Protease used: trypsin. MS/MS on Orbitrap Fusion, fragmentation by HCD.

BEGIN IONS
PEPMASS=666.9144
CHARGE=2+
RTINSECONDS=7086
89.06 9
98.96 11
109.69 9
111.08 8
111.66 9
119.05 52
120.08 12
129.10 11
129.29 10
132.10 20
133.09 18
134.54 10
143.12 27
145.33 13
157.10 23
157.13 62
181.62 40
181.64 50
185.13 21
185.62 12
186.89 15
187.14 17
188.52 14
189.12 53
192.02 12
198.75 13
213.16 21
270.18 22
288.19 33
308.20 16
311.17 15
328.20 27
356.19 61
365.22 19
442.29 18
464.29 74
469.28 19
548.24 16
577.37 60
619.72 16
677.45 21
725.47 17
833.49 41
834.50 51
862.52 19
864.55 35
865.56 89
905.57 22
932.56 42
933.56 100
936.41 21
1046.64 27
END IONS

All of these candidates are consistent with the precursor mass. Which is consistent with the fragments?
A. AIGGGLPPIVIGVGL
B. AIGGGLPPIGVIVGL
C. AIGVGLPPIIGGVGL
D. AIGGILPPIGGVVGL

AIGGGLPPIGVIVGL, labeled B.

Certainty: 99%
Marked peaks: 132.10 y1; 189.12 y2; 288.19 y3; 864.55 y9; 185.13 b2; 356.19 b5; 469.28 b6; 833.49 b10; 932.56 b11; 270.18 y3-H2O; 157.13 a2; 328.20 a5; 308.20 int. LPP; 365.22 int. GLPP; 464.29 int. PPIGV; 577.37 int. PPIGVI